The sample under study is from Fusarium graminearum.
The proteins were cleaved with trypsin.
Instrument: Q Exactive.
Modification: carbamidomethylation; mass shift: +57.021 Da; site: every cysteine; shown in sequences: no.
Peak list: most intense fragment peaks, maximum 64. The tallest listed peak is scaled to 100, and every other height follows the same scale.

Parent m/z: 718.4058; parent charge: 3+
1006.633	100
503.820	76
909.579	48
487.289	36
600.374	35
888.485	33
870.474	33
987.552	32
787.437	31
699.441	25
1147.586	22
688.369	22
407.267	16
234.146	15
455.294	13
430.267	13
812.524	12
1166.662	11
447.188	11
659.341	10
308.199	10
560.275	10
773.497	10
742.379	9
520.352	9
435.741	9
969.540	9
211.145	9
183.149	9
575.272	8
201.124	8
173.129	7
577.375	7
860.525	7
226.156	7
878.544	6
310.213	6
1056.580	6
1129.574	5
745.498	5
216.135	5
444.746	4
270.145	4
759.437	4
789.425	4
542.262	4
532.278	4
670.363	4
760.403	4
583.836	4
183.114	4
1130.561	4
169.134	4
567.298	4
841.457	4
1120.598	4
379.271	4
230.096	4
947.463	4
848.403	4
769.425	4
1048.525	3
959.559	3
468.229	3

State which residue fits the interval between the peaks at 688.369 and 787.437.
The observed gap, 99.068, agrees with the residue mass of valine (V), 99.068.

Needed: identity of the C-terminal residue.
It is lysine (K).

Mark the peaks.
{"173.129": "internal-VT-28", "183.114": "internal-VT-18", "183.149": "internal-PL-28", "201.124": "internal-VT", "211.145": "internal-PL", "216.135": "y2-18", "226.156": "b2", "234.146": "y2", "308.199": "internal-PPL", "310.213": "internal-PLV", "407.267": "internal-PPLV", "430.267": "y4", "435.741": "b8-18(2+)", "444.746": "b8(2+)", "447.188": "internal-PSFD", "455.294": "y9(2+)", "468.229": "internal-CPPL", "487.289": "y5", "503.820": "y10(2+)", "520.352": "internal-PPLVL", "560.275": "internal-PSFDL", "577.375": "internal-PPLVLG", "583.836": "y11(2+)", "600.374": "y6", "659.341": "internal-PSFDLV", "670.363": "b6-18", "688.369": "b6", "699.441": "y7", "769.425": "b7-18", "787.437": "b7", "812.524": "y8", "870.474": "b8-18", "888.485": "b8", "909.579": "y9", "959.559": "a9", "969.540": "b9-18", "987.552": "b9", "1006.633": "y10", "1129.574": "b10-18", "1130.561": "b10-17", "1147.586": "b10", "1166.662": "y11"}

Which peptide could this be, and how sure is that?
{"KPSFDLVTVCPPLVLGPVSK": "99%"}

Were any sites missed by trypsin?
There are none.

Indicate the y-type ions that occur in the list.
y2, y4, y5, y6, y7, y8, y9, y10 and y11.

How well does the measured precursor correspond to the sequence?
We calculate m/z 718.4061, so the error is -0.5 ppm.